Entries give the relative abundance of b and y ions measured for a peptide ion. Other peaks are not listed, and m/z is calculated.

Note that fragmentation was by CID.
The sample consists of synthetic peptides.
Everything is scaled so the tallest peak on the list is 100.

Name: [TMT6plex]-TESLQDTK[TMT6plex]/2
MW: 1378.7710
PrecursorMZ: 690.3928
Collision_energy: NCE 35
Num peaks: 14
331.218 8 b1
376.276 8 y1
460.260 19 b2
477.323 99 y2
547.292 13 b3
592.350 11 y3
660.377 14 b4
720.409 13 y4
788.435 12 b5
833.493 8 y5
903.462 100 b6
920.525 23 y6
1004.510 5 b7
1049.568 8 y7

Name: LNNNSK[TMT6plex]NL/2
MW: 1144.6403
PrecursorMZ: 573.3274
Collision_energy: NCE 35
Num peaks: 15
228.134 16 b2
246.145 9 y2
342.177 11 b3
402.742 1 y5^2
450.759 34 b6^2
456.220 20 b4
459.764 100 y6^2
507.780 65 b7^2
516.785 84 y7^2
543.252 41 b5
603.403 35 y3
690.435 48 y4
804.478 37 y5
900.510 27 b6
918.521 36 y6

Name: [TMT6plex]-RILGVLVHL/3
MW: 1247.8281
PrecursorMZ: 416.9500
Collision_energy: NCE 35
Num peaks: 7
269.161 5 y2
384.768 1 b5^2
441.310 14 b6^2
490.845 100 b7^2
559.374 23 b8^2
881.613 2 b6
980.682 1 b7

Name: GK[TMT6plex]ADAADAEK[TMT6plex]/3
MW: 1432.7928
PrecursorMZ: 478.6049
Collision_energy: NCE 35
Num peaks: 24
243.666 2 b3^2
253.163 2 y2^2
288.681 4 y3^2
301.179 3 b4^2
336.698 11 b5^2
346.195 9 y4^2
372.216 28 b6^2
376.276 67 y1
381.713 5 y5^2
415.287 7 b2
417.232 5 y6^2
429.730 42 b7^2
465.248 100 b8^2
486.324 5 b3
505.318 79 y2
510.264 1 y8^2
529.769 79 b9^2
576.355 37 y3
601.351 8 b4
672.388 11 b5
691.382 28 y4
743.425 9 b6
762.419 4 y5
858.452 2 b7

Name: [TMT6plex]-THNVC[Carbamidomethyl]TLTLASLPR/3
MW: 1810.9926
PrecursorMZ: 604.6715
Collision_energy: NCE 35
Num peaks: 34
175.119 2 y1
234.642 2 b2^2
272.172 16 y2
291.664 43 b3^2
328.708 2 y6^2
341.198 54 b4^2
379.232 2 y7^2
385.256 20 y3
421.213 30 b5^2
435.774 4 y8^2
468.277 18 b2
471.737 20 b6^2
472.288 73 y4
486.298 4 y9^2
528.279 39 b7^2
543.325 100 y5
566.313 5 y10^2
578.803 57 b8^2
582.320 14 b3
635.345 27 b9^2
656.409 57 y6
670.863 38 b10^2
672.869 2 y12^2
681.388 23 b4
714.379 25 b11^2
757.457 71 y7
770.921 4 b12^2
819.448 7 b13^2
841.419 7 b5
870.541 20 y8
942.466 4 b6
971.588 20 y9
1055.551 4 b7
1131.619 20 y10

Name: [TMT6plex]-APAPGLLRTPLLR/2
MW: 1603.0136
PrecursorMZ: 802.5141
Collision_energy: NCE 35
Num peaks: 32
288.203 4 y2
301.207 100 b1
378.248 1 y6^2
398.260 11 b2
401.287 3 y3
469.297 47 b3
491.332 2 y8^2
498.340 36 y4
503.324 12 b8^2
519.843 6 y9^2
553.848 11 b9^2
568.369 17 y10^2
599.388 21 y5
602.374 5 b10^2
603.888 5 y11^2
623.371 9 b5
652.414 96 y12^2
658.916 33 b11^2
715.458 94 b12^2
736.456 24 b6
755.489 7 y6
849.540 16 b7
868.573 5 y7
981.657 2 y8
1005.641 20 b8
1106.688 17 b9
1135.731 14 y10
1203.741 4 b10
1206.768 3 y11
1303.821 43 y12
1316.825 7 b11
1429.909 93 b12

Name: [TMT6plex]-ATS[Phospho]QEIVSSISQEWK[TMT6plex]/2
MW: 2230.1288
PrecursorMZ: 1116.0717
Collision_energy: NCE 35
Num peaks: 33
376.276 64 y1
402.255 10 b2
562.355 40 y2
569.253 2 b3
597.322 3 y8^2
646.856 9 y9^2
691.398 29 y3
697.312 7 b4
703.398 14 y10^2
819.456 17 y4
826.355 35 b5
831.949 18 y12^2
906.488 73 y5
915.448 17 y13^2
939.439 56 b6
965.972 35 y14^2
1019.572 71 y6
1038.507 75 b7
1106.604 30 y7
1125.539 7 b8
1193.636 100 y8
1212.571 7 b9
1292.705 64 y9
1325.655 15 b10
1405.789 34 y10
1412.687 7 b11
1534.831 26 y11
1540.746 7 b12
1662.890 17 y12
1669.788 11 b13
1829.888 5 y13
1855.868 18 b14
1930.936 4 y14

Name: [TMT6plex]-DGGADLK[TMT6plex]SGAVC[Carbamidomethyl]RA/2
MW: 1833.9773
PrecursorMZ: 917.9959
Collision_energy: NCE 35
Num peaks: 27
345.197 9 b1
406.187 1 y3
459.240 3 b3
505.255 1 y4
530.277 3 b4
595.847 28 y9^2
601.843 2 b8^2
630.353 2 b9^2
633.314 3 y6
645.304 28 b5
665.872 3 b10^2
688.880 1 y11^2
715.406 8 b11^2
717.390 2 y12^2
720.346 6 y7
745.901 100 y13^2
758.388 8 b6
795.422 3 b12^2
873.472 33 b13^2
1077.604 3 y8
1115.646 3 b7
1190.688 31 y9
1305.715 1 y10
1330.737 2 b10
1429.805 1 b11
1433.773 1 y12
1490.795 7 y13

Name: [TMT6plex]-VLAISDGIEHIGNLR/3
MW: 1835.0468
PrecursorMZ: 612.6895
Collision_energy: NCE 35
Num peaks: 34
230.137 7 y4^2
288.203 5 y2
329.239 6 b1
355.209 37 y6^2
402.246 8 y3
419.730 16 y7^2
442.323 9 b2
459.267 95 y4
476.272 7 y8^2
504.783 100 y9^2
513.360 39 b3
562.296 15 y10^2
572.352 55 y5
605.812 7 y11^2
626.444 31 b4
632.859 74 b10^2
662.354 3 y12^2
689.401 49 b11^2
697.873 5 y13^2
709.410 51 y6
713.476 11 b5
717.911 7 b12^2
754.415 5 y14^2
774.933 17 b13^2
828.503 57 b6
831.475 13 b14^2
838.453 41 y7
885.524 42 b7
951.537 3 y8
998.608 16 b8
1008.559 4 y9
1123.585 1 y10
1127.651 21 b9
1210.617 2 y11

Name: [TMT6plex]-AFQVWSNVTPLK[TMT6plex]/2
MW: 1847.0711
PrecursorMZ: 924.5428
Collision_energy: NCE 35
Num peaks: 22
301.207 8 b1
376.276 30 y1
448.276 16 b2
489.360 5 y2
576.334 54 b3
586.413 100 y3
587.345 15 y8^2
675.403 58 b4
687.460 54 y4
786.529 16 y5
861.482 36 b5
900.572 18 y6
948.514 16 b6
987.604 42 y7
1062.557 24 b7
1161.625 45 b8
1173.683 63 y8
1262.673 64 b9
1272.751 22 y9
1400.810 10 y10
1472.810 13 b11
1547.878 11 y11

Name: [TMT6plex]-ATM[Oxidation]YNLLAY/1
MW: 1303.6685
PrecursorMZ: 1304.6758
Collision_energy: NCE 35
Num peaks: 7
402.255 2 b2
549.290 2 b3
712.354 6 b4
826.397 17 b5
939.481 46 b6
1052.565 97 b7
1123.602 100 b8

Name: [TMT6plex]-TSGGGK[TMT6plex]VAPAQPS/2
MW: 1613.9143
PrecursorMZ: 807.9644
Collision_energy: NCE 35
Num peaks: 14
473.790 2 b6^2
499.251 2 y5
523.324 4 b7^2
558.843 14 b8^2
570.288 1 y6
607.369 1 b9^2
642.887 12 b10^2
706.917 100 b11^2
755.443 5 b12^2
946.572 1 b6
1045.641 4 b7
1116.678 11 b8
1284.768 3 b10
1412.826 1 b11

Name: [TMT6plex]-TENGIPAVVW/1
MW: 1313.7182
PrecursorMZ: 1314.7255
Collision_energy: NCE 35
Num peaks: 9
460.260 4 b2
571.324 3 y5
574.303 10 b3
631.325 31 b4
744.409 100 b5
841.462 3 b6
912.499 22 b7
1011.567 58 b8
1110.636 71 b9